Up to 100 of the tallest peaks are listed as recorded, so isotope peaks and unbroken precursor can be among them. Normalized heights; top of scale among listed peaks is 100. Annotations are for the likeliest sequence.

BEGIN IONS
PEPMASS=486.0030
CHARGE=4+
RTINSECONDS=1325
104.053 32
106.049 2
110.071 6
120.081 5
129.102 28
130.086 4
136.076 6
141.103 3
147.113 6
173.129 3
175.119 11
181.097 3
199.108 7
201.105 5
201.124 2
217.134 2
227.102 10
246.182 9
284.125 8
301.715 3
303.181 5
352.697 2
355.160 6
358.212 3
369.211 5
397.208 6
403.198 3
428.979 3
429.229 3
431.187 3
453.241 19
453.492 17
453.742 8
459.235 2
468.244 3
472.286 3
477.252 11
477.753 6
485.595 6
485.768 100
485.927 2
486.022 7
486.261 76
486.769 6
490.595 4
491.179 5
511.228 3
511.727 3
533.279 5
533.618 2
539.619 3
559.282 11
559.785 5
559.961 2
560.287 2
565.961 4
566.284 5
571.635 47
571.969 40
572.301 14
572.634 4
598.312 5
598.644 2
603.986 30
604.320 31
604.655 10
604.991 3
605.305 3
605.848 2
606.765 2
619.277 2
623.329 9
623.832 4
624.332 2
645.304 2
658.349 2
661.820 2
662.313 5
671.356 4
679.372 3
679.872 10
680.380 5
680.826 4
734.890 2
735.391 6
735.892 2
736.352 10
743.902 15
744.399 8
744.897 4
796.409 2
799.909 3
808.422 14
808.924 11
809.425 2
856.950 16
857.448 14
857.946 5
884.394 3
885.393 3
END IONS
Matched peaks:
* 104.053 = M immonium
* 110.071 = H immonium
* 120.081 = F immonium
* 175.119 = y1
* 199.108 = int(PE-CO)
* 201.105 = a2
* 227.102 = int(PE)
* 352.697 = y5(2+)
* 355.160 = int(PEQ)
* 428.979 = y13(4+)
* 429.229 = y13(4+)+i
* 453.241 = y14(4+)
* 453.492 = y14(4+)+i
* 453.742 = y14(4+)+2i
* 468.244 = int(PEQL)
* 477.252 = b8-H2O(2+)
* 477.753 = b8-H2O(2+)+i
* 559.282 = y8(2+)
* 559.785 = y8(2+)+i
* 560.287 = y8(2+)+2i
* 571.635 = y13(3+)
* 571.969 = y13(3+)+i
* 572.301 = y13(3+)+2i
* 572.634 = y13(3+)+3i
* 603.986 = y14(3+)
* 604.320 = y14(3+)+i
* 604.655 = y14(3+)+2i
* 604.991 = y14(3+)+3i
* 623.329 = y9(2+)
* 623.832 = y9(2+)+i
* 624.332 = y9(2+)+2i
* 671.356 = y10-NH3(2+)
* 679.872 = y10(2+)
* 734.890 = y11-H2O(2+)
* 735.391 = y11-NH3(2+)
* 735.892 = y11-NH3(2+)+i
* 743.902 = y11(2+)
* 744.399 = y11(2+)+i
* 744.897 = y11(2+)+2i
* 799.909 = y12-NH3(2+)
* 808.422 = y12(2+)
* 808.924 = y12(2+)+i
* 809.425 = y12(2+)+2i
* 856.950 = y13(2+)
* 857.448 = y13(2+)+i
* 857.946 = y13(2+)+2i
Sequence: MPPEQLKFHEELMRR
Assignment confidence: almost certain, 99%
PTMs: none | Chemical formula: C85H137N25O23S2 | Calculated mass: 1939.9761 Da | Matched intensity: 55% | Bonds covered: 9 of 14 | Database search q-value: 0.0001 | Protein's organism: Akkermansia muciniphila

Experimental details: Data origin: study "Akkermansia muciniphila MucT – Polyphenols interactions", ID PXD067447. The material is from Akkermansia muciniphila ATCC BAA-835. Sample conditions: strain: MucT (ATCC BAA-835); material: cells; medium: basal medium; treatment: vehicle control; time: 12 h. Peptides were produced with trypsin as the protease. Fragmentation by HCD; spectra measured on Orbitrap Exploris 480.